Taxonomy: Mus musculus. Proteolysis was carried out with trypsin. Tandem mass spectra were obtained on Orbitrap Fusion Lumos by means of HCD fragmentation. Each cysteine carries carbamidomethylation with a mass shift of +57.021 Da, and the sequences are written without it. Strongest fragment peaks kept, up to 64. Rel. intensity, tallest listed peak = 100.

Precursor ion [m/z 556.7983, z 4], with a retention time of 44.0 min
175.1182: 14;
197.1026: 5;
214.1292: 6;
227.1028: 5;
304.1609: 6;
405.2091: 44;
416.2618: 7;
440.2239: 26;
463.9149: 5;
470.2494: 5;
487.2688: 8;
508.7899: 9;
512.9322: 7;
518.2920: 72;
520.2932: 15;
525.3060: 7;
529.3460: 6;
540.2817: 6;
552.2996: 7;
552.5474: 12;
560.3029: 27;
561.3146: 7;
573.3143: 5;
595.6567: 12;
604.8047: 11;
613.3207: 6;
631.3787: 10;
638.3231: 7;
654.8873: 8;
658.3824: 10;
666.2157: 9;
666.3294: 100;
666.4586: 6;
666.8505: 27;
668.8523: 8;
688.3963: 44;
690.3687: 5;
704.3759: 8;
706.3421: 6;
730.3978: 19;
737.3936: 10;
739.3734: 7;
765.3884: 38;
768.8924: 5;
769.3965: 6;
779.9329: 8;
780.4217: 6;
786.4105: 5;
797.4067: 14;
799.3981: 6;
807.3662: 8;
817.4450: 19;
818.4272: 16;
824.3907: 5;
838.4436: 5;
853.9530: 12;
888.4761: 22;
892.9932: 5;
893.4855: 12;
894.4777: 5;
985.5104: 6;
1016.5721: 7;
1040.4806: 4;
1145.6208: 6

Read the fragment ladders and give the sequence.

The precursor appears at m/z 556.7983 with charge 4+; its neutral mass is 2223.164 Da.

For the y series, read from the C-terminus and start from water plus a proton (19.018):
y1 175.1182: +156.1004 = R
y2 304.1609: +129.0427 = E
y3 405.2091: +101.0482 = T
y4 518.2920: +113.0829 = L/I
y5 631.3787: +113.0867 = L/I
y6 688.3963: +57.0176 = G
y7 817.4450: +129.0487 = E
y8 888.4761: +71.0311 = A
y9 1016.5721: +128.0960 = K
y10 1145.6208: +129.0487 = E
MH+ - last y ion: 1078.55 = unidentified residues

Beginning at a proton (1.007), read the b ions from the N-terminus:
b2 214.1292: +213.1219 = tentatively G + R, or N + V, order unknown
b4 440.2239: +226.0947 = tentatively E + P, order unknown
b6 666.3294: +226.1055 = tentatively E + P, order unknown
b7 765.3884: +99.0590 = V
b8 893.4855: +128.0971 = K

Across the two ladders, b 893.4855 to the complement of y 1145.6208: 186.07 = W

Result: [213.1219][226.0947][226.1055]VKWEKAEGLLTER, incomplete where a mass is shown. Leu and Ile weigh the same, so both are written L.

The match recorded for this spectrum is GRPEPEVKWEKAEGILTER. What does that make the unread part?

213.1219 = GR (calculated 213.123)
226.0947 = PE (calculated 226.095)
226.1055 = PE (calculated 226.095)
The peptide's calculated mass is 2223.165 Da.

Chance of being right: 0.99
Assigned peaks: b6 = 666.3294, y4 = 518.2920, y6 = 688.3963, y3 = 405.2091, b7 = 765.3884, b4 = 440.2239, y8 = 888.4761, y12^2+ = 730.3978, y7 = 817.4450, y13^3+ = 520.2932, b14^2+ = 797.4067, y1 = 175.1182, b15^2+ = 853.9530, b8 = 893.4855, y15^3+ = 595.6567, precursor-17^4+ = 552.5474, b10^2+ = 604.8047, a7 = 737.3936, y5 = 631.3787, y9^2+ = 508.7899, b11^2+ = 668.8523, y12^3+ = 487.2688, y13^2+ = 779.9329, b12^2+ = 704.3759, precursor-18^4+ = 552.2996, y9 = 1016.5721, a6 = 638.3231, b13^3+ = 512.9322, b13^2+ isotope = 769.3965, b9^2+ = 540.2817, b2 = 214.1292, y2 = 304.1609, y10 = 1145.6208, y10^2+ = 573.3143, b13^2+ = 768.8924, b2-17 = 197.1026, internal-PE = 227.1028, y15^2+ = 892.9932